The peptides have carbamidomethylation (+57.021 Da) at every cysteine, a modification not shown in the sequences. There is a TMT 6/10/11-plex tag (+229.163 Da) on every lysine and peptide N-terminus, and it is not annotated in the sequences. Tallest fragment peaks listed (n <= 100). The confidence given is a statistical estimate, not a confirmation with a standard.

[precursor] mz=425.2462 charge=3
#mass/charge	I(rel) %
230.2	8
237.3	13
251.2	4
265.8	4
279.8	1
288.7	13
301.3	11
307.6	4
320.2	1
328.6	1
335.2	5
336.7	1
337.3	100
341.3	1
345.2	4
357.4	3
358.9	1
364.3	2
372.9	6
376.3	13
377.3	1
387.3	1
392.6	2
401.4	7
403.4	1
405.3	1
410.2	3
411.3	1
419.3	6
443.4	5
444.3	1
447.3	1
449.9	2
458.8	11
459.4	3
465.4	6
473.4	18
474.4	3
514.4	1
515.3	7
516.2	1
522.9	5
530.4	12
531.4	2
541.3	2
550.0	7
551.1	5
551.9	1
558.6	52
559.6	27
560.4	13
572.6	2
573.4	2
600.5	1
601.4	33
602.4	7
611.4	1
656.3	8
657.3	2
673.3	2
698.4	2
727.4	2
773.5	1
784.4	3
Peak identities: 376.3 y1 +K, 473.4 y2 +P, 237.3 y2++, 530.4 y3 +G, 265.8 y3++, 601.4 y4 +A, 301.3 y4++, 465.4 y7++ +RGD, 345.2 b1 +D, 251.2 b2++ +R, 673.3 b4 +GD, 337.3 b4++, 372.9 b5++ +A, 401.4 b6++ +G, 656.3 b4-NH3, 727.4 b5-NH3, 784.4 b6-NH3, 377.3 y1 M+1, 474.4 y2 M+1, 531.4 y3 M+1, 602.4 y4 M+1, 657.3 b4-NH3 M+1
Candidate: DRGDAGPK, probability 99%
Modifications: only the fixed ones
Formula: C48[13C]8H94N14[15N]2O17
Calculated mass: 1272.7192 Da
Precursor error: -1.9 ppm
Intensity explained: 55%
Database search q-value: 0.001
Specificity: one end was not made by the enzyme
Residues whose order the peaks leave open: G3-D4

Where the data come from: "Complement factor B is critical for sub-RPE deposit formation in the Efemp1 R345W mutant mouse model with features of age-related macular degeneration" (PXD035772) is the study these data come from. The sample was prepared from Mus musculus. Digest: trypsin. The instrument in this experiment was Orbitrap Fusion Lumos; ions were fragmented by CID. Fragment tolerance: 0.5 m/z.